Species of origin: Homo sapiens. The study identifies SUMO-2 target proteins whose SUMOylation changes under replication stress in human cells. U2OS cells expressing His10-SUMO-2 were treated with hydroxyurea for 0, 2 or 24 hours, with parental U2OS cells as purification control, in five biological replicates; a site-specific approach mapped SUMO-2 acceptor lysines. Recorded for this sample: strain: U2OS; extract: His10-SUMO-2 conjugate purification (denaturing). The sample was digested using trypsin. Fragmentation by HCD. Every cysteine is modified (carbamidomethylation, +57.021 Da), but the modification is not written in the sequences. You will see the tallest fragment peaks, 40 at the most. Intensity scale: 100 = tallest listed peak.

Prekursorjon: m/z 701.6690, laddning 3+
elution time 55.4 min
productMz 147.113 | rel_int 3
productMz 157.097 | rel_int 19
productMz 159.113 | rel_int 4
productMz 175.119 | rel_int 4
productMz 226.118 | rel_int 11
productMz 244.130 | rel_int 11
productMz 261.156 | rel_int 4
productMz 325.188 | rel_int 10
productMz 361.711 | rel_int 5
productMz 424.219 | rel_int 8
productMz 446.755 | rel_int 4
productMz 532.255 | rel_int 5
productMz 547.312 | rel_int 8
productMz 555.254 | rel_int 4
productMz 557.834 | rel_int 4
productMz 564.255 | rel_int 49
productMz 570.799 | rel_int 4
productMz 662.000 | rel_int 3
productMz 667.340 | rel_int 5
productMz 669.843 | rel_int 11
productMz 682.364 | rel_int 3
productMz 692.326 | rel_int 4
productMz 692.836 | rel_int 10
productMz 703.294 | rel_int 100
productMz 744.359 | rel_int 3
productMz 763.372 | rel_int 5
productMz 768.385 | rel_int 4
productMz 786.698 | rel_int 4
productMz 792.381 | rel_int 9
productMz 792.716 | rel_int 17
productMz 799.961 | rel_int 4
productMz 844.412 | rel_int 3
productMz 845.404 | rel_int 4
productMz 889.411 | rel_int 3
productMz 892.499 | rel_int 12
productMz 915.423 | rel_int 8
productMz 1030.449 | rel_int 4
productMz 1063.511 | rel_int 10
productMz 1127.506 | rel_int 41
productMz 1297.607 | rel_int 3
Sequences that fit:
* GVSVSSSTTGLPDM[+15.9949]TGSVYNK [secure, 99%]
PTMs: oxidation on M14
Chemical formula: C87H143N23O35S
Calculated mass: 2101.9838 Da
Mass error: +0.7 ppm
Protein match: Ubiquitin-associated protein 2 (UBAP2, Q5T6F2)
Species: Homo sapiens
Precursor neutral mass: 2101.985 Da
Order not fixed by the main ion series: G1-V2, V4-T9, G10-L11, G16-V18
Explained peaks: y1 147.113 | y2 261.156 | y3 424.219 | y6 667.340 | y7 768.385 | y8 915.423 | y9 1030.449 | y10 1127.506 | y10^2+ 564.255 | y12 1297.607 | b2 157.097 | b3 244.130 | y10-CH4SO 1063.511 | y10-CH4SO^2+ 532.255 | y10-H2O^2+ 555.254 | b3-H2O 226.118 | b4-H2O 325.188 | b10-H2O 845.404